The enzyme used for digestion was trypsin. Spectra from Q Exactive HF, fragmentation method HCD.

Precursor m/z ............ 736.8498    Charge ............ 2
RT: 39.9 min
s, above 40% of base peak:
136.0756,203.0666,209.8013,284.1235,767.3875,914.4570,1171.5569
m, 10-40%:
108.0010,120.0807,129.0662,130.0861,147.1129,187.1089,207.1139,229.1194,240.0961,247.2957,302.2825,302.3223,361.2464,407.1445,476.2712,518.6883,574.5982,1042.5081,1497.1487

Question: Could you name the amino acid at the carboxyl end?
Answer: K (lysine).

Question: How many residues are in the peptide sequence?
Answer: 12 residues.

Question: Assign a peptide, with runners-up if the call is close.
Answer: DSVEQFYQDTLK, 99%

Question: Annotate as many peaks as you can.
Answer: 120.0807 immonium F; 130.0861 y1-NH3; 136.0756 immonium Y; 147.1129 y1; 187.1089 internal SV; 203.0666 b2; 229.1194 internal VE; 284.1235 b3-H2O; 361.2464 y3; 476.2712 y4; 767.3875 y6; 914.4570 y7; 1042.5081 y8; 1171.5569 y9

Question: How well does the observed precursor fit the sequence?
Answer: The calculated m/z comes out at 736.8488, for an error of +1.3 ppm.

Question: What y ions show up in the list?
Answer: y1, y3, y4, y6, y7, y8 and y9.

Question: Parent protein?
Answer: fumarate reductase (NADH) (G6F51_007748, A0A9P7C9L2, Rhizopus oryzae), residues 66 to 77; the same sequence is also encoded elsewhere (other genes: 3).